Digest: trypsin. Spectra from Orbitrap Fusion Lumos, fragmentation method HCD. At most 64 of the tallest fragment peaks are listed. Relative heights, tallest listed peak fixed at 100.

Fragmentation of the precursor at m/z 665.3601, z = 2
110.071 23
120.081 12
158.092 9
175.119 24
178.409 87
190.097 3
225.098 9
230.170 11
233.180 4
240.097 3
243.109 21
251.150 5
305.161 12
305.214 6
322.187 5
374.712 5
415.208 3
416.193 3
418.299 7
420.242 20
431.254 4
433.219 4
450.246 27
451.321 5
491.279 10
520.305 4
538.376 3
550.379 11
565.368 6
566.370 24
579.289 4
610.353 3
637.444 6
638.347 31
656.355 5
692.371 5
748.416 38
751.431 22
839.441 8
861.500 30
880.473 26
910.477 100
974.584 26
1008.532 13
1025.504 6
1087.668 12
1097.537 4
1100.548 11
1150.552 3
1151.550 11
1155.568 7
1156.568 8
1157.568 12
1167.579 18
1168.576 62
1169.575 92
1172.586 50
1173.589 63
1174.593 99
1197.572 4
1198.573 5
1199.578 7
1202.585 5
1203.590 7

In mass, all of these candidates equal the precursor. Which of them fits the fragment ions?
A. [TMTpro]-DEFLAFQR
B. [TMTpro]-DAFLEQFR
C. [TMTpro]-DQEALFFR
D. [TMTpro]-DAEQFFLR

B - [TMTpro]-DAFLEQFR. The b and y ion matches total 5 for A, 13 for B, 5 for C and 5 for D.

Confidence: 99%
Assigned peaks: 120.081 -> F immonium; 158.092 -> y1-NH3; 175.119 -> y1; 305.161 -> y2-NH3; 305.214 -> whole tag; 322.187 -> y2; 420.242 -> b1; 433.219 -> y3-NH3; 450.246 -> y3; 491.279 -> b2; 579.289 -> y4; 610.353 -> a3; 638.347 -> b3; 656.355 -> precursor-H2O++; 692.371 -> y5; 751.431 -> b4; 839.441 -> y6; 880.473 -> b5; 910.477 -> y7; 1008.532 -> b6